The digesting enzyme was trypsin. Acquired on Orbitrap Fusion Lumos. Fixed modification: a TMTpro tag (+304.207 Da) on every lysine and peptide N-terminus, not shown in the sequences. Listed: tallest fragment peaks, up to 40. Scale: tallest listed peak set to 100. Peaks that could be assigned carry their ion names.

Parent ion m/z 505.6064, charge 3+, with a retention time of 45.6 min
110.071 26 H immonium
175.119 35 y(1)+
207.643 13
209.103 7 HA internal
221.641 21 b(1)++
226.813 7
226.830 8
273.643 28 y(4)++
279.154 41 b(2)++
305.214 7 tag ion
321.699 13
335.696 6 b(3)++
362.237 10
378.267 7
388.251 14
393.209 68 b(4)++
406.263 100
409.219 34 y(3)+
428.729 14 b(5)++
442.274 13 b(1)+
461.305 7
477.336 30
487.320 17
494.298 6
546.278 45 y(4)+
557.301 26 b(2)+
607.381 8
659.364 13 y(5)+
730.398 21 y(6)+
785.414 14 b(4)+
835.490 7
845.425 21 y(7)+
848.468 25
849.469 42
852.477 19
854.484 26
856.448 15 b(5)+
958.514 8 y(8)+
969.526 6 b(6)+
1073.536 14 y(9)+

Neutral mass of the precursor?
1513.797 Da, where the mass equals 3 times (m/z − 1.00728).

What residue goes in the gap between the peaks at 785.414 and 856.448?
Spacing 71.034 -> alanine (A), residue mass 71.037.

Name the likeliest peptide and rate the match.
HDLDALHAYR
Posterior probability: 0.99

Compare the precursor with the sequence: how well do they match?
theoretical_mz=505.6060; error=+0.8 ppm.